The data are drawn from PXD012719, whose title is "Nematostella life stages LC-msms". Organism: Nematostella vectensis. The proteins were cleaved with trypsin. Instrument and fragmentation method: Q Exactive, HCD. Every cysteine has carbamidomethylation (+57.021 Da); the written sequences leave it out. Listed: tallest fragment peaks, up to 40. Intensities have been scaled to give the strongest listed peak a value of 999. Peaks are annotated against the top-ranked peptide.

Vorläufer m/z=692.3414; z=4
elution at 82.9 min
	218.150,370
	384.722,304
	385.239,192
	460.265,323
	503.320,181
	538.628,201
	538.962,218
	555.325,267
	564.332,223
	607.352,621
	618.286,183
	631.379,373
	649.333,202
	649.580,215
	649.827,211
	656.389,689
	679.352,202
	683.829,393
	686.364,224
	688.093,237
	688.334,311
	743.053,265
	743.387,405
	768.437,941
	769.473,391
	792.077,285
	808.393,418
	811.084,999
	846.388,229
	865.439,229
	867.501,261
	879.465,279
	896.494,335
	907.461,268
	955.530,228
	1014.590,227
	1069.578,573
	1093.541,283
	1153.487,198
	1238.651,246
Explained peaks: y2 +AK (218.150), y5 +TAI (503.320), y6 +Q (631.379), y7 +H (768.437), y7++ (384.722), y8 +V (867.501), y10++ +IF (564.332), y12++ +ED (686.364), y14+++ +NK (538.628), y19+++ (743.053), y20+++ +F (792.077), y21+++ +G (811.084), y22+++ +Y (865.439), y22++++ (649.333), b10 (1153.487), y10-H2O++ (555.325), precursor-NH3++++ (688.093), y14+++ iso1 (538.962), y22++++ iso1 (649.580), y22++++ iso2 (649.827), y19+++ iso1 (743.387)
Possible peptides:
#1 N(deam)GYGFINRDDNKEDIFVHQTAIAK (confidence 65%)
#2 NGYGFIN(deam)RDDNKEDIFVHQTAIAK (confidence 10%)
#3 NGYGFINRDDN(deam)KEDIFVHQTAIAK (confidence 5%)
Localization is not certain.
Source protein: CSD domain-containing protein (NEMVEDRAFT_v1g104083, A7S475) | Position in protein: 19-42 | Measured neutral mass: 2765.336 Da